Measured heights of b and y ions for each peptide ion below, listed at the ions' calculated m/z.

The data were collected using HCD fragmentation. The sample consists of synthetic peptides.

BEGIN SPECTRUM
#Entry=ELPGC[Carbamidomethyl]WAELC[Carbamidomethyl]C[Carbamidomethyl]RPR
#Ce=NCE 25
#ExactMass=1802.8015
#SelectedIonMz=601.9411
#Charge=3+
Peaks
peak(175.119, 2)(y1) peak(243.134, 8)(b2) peak(431.213, 3)(y6++) peak(495.734, 2)(y7++) peak(531.253, 9)(y8++)
peak(588.303, 1)(y4) peak(624.292, 15)(y9++) peak(704.308, 8)(y10++) peak(732.818, 22)(y11++) peak(781.345, 100)(y12++)
peak(837.887, 1)(y13++)
END SPECTRUM

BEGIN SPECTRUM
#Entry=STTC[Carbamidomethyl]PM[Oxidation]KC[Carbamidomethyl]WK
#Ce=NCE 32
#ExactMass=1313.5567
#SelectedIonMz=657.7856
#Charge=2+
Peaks
peak(147.113, 26)(y1) peak(189.087, 21)(b2) peak(333.192, 15)(y2) peak(433.207, 18)(y6++) peak(493.223, 25)(y3)
peak(513.222, 26)(y7++) peak(563.746, 23)(y8++) peak(614.270, 10)(y9++) peak(621.318, 19)(y4) peak(865.406, 100)(y6)
peak(982.379, 14)(b8) peak(1025.437, 23)(y7) peak(1126.484, 18)(y8)
END SPECTRUM

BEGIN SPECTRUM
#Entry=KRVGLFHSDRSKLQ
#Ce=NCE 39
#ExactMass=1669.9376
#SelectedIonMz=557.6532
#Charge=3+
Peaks
peak(147.076, 100)(y1) peak(260.160, 9)(y2) peak(285.203, 3)(b2) peak(419.756, 6)(b7++) peak(554.377, 7)(b5)
peak(615.833, 3)(y10++) peak(642.352, 6)(b11++) peak(701.446, 10)(b6) peak(706.399, 23)(b12++) peak(746.416, 4)(y6)
peak(762.942, 4)(b13++) peak(833.448, 11)(y7) peak(970.506, 4)(y8)
END SPECTRUM

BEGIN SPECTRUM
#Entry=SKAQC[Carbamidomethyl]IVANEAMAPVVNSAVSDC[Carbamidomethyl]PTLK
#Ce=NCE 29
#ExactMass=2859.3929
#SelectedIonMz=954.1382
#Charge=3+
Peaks
peak(147.113, 14)(y1) peak(216.134, 8)(b2) peak(260.197, 8)(y2) peak(415.230, 4)(b4) peak(458.297, 43)(y4)
peak(486.750, 5)(b9++) peak(551.271, 53)(b10++) peak(575.261, 9)(b5) peak(586.790, 46)(b11++) peak(618.328, 57)(y5)
peak(652.310, 12)(b12++) peak(687.829, 18)(b13++) peak(688.345, 28)(b6) peak(733.355, 23)(y6) peak(736.355, 16)(b14++)
peak(743.882, 92)(y14++) peak(779.401, 23)(y15++) peak(785.889, 9)(b15++) peak(787.413, 34)(b7) peak(820.387, 100)(y7)
peak(858.450, 24)(b8) peak(919.455, 85)(y8) peak(935.961, 8)(b18++) peak(944.961, 13)(y18++) peak(972.493, 12)(b9)
peak(990.492, 54)(y9) peak(1077.525, 60)(y10) peak(1101.536, 18)(b10) peak(1172.573, 43)(b11) peak(1191.567, 94)(y11)
peak(1290.636, 50)(y12) peak(1303.613, 27)(b12) peak(1357.651, 12)(b26++) peak(1374.650, 86)(b13) peak(1389.704, 16)(y13)
peak(1486.757, 95)(y14) peak(1557.794, 11)(y15) peak(1570.772, 7)(b15)
END SPECTRUM

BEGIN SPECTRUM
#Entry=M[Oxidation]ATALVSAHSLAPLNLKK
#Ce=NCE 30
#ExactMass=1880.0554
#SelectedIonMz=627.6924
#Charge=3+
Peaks
peak(147.113, 19)(y1) peak(219.080, 86)(b2) peak(275.208, 13)(y2) peak(320.127, 15)(b3) peak(356.739, 3)(y6++)
peak(388.292, 4)(y3) peak(391.165, 4)(b4) peak(493.242, 4)(b10++) peak(502.335, 4)(y4) peak(504.249, 5)(b5)
peak(560.846, 27)(y10++) peak(596.364, 6)(y11++) peak(639.880, 38)(y12++) peak(689.414, 57)(y13++) peak(712.472, 55)(y6)
peak(745.956, 48)(y14++) peak(781.475, 69)(y15++) peak(783.509, 35)(y7) peak(831.999, 100)(y16++) peak(867.517, 40)(y17++)
peak(896.593, 21)(y8) peak(983.625, 51)(y9) peak(1120.684, 12)(y10) peak(1278.753, 12)(y12)
END SPECTRUM

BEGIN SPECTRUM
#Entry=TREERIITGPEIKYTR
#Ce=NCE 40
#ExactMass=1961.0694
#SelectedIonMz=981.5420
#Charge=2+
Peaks
peak(175.119, 100)(y1) peak(258.156, 26)(b2) peak(276.167, 23)(y2) peak(387.199, 27)(b3) peak(439.230, 23)(y3)
peak(516.241, 31)(b4) peak(567.325, 26)(y4) peak(641.841, 40)(b11++) peak(680.409, 53)(y5) peak(723.925, 12)(y12++)
peak(762.431, 50)(b13++) peak(788.446, 28)(y13++) peak(843.962, 15)(b14++) peak(852.968, 16)(y14++) peak(894.486, 13)(b15++)
peak(906.504, 25)(y7) peak(963.526, 52)(y8) peak(1064.573, 41)(y9) peak(1177.658, 50)(y10) peak(1290.742, 45)(y11)
END SPECTRUM